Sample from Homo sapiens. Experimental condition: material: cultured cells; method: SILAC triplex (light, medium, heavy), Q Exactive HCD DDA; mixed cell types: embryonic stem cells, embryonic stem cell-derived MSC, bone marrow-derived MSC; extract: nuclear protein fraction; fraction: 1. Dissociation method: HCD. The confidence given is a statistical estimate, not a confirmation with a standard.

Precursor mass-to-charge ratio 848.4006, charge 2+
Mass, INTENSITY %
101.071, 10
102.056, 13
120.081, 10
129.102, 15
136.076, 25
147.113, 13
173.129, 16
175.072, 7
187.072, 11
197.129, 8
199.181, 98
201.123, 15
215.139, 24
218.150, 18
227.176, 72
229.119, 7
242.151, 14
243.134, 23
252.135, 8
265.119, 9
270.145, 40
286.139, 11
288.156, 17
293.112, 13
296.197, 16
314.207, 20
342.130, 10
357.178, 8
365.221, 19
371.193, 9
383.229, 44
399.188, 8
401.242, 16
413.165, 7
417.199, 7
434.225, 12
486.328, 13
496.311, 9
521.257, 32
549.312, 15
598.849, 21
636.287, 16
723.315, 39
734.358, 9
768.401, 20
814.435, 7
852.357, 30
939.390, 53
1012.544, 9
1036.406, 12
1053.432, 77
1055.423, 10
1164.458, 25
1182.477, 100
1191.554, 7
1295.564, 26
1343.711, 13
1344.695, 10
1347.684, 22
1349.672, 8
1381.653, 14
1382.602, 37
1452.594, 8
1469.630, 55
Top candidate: LLSSIENSESDSSEAK
Certainty: 0.99
Calculated mass: 1694.7847 Da; Precursor mass error: +1.2 ppm; Order not shown by the fragments: S13-E14
Fragment ions: E immonium 102.056, y(1)-18 129.102, y(1) 147.113, internal SS 175.072, a(2) 199.181, y(2)-17 201.123, internal IE-28 215.139, y(2) 218.150, b(2) 227.176, internal IE 243.134, internal LSS-18 270.145, internal LSS 288.156, b(3)-18 296.197, b(3) 314.207, internal IEN 357.178, b(4)-18 383.229, b(4) 401.242, y(4)-17 417.199, y(4) 434.225, b(5)-18 496.311, y(5) 521.257, y(6) 636.287, y(7) 723.315, y(8) 852.357, y(9) 939.390, y(10)-17 1036.406, y(10) 1053.432, y(11)-18 1164.458, y(11) 1182.477, y(12) 1295.564, y(13) 1382.602, y(14)-17 1452.594, y(14) 1469.630